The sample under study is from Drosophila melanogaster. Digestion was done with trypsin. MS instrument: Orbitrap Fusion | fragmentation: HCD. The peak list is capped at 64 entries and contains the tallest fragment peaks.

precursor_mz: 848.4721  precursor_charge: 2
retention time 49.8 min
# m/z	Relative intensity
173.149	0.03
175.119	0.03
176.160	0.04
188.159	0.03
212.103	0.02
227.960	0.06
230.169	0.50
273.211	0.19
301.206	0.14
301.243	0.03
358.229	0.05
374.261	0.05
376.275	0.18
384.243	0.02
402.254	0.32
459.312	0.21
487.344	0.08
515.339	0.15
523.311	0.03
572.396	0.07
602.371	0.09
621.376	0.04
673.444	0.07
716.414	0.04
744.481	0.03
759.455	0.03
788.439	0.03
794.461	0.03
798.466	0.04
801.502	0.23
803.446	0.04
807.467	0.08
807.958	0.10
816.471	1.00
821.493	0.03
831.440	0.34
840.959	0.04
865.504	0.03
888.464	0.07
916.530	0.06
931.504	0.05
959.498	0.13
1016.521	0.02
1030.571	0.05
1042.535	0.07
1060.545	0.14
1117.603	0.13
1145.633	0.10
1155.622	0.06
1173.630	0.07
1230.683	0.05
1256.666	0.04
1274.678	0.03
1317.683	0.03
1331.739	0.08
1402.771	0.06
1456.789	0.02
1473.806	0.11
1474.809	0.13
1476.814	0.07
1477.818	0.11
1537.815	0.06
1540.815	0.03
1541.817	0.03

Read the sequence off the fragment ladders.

The precursor has m/z 848.4721 and charge 2+, which gives a neutral mass of 1694.930 Da.

The y series is read from the C-terminus and starts from water plus a proton (19.018):
y1 376.275: +357.257 = K(+229.16)
y2 523.311: +147.036 = M(+15.99)
y? 865.504: +342.193 = a gap (could be R + W, in either order)
Going from the last y ion to the whole peptide (MH+): 830.43 = an unresolved gap

b series, read from the N-terminus, starting from a proton (1.007):
b1 301.206: +300.199 = A with the terminal +229.16
b2 402.254: +101.048 = T
b3 515.339: +113.085 = L/I
b4 602.371: +87.032 = S
b5 716.414: +114.043 = N
b6 831.440: +115.026 = D
b7 888.464: +57.024 = G
b8 959.498: +71.034 = A
b9 1060.545: +101.047 = T
b10 1173.630: +113.085 = L/I
Gap between the last b ion and the whole peptide (MH+, less water): 504.30 = a gap (could be K(+229.16) + M(+15.99), in either order)

With a calculated mass of 1694.928 Da, (+229.16)-ATISNDGATIM(+15.99)K(+229.16) is the matched peptide. Note that the steps do not separate L from I.

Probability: 0.99
Interpreted peaks: y1 376.275; y2 523.311; y6 865.504; b1 301.206; b2 402.254; b3 515.339; b4 602.371; b5 716.414; b6 831.440; b7 888.464; b8 959.498; b9 1060.545; b10 1173.630; y2-CH4SO 459.312; y3-CH4SO 572.396; y4-CH4SO 673.444; y5-CH4SO 744.481; y6-CH4SO 801.502; y7-CH4SO 916.530; y8-CH4SO 1030.571; y9-CH4SO 1117.603; y10-CH4SO 1230.683; y11-CH4SO 1331.739; b2-H2O 384.243; b9-H2O 1042.535; b10-H2O 1155.622; b11-CH4SO 1256.666; a1 273.211; a2 374.261; a3 487.344; a6 803.446; a8 931.504; a10 1145.633; precursor-CH4SO²⁺ 816.471; intact tag 230.169